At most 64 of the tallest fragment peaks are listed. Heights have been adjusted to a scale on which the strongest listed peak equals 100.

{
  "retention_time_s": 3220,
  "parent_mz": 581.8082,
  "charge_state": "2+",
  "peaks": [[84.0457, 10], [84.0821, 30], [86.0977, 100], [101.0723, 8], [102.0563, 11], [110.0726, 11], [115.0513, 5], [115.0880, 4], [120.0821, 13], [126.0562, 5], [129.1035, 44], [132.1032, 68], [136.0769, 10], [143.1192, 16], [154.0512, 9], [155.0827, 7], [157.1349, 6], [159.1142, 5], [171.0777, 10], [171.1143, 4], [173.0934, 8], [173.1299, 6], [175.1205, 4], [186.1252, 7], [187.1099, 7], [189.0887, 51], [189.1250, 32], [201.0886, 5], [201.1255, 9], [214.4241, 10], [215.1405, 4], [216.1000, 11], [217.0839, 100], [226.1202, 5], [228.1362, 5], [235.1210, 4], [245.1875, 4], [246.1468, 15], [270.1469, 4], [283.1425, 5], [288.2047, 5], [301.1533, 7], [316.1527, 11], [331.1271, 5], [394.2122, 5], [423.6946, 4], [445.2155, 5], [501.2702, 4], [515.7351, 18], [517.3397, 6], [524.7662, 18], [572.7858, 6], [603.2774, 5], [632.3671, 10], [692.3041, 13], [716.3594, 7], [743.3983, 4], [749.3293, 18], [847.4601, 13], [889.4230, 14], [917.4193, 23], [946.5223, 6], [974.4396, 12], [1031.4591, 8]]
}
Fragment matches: Imm-E-H2O = 84.0457; Imm-K-NH3 = 84.0821; Imm-L/I = 86.0977; Imm-Q = 101.0723; Imm-E = 102.0563; y1 = 132.1032; int. VS-CO = 159.1142; int. SL-CO = 173.1299; int. GK = 186.1252; int. VS = 187.1099; a2 = 189.0887; int. SL = 201.1255; int. SQ = 216.1000; b2 = 217.0839; y2 = 245.1875; int. DGK = 301.1533; b3 = 316.1527; int. SQD = 331.1271; y5 = 517.3397; y6 = 632.3671; y7-NH3 = 743.3983; y8 = 847.4601; y9 = 946.5223
Call: SEVSQDGKSLL
Certainty: very strong, 99%
PTMs: none
Organism: Homo sapiens
Residues whose order the peaks leave open: S1-E2, S4-Q5, G7-S9

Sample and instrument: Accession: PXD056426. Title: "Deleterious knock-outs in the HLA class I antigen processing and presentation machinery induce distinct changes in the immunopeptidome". Sample source (organism): Homo sapiens. The sample: strain: HAP1; material: cultured cells; extract: HLA class I immunopeptides (W6/32 immunoprecipitation). Enzyme field: none; sample not digested. The peptide ions were fragmented by HCD; the mass spectrometer was Q Exactive HF.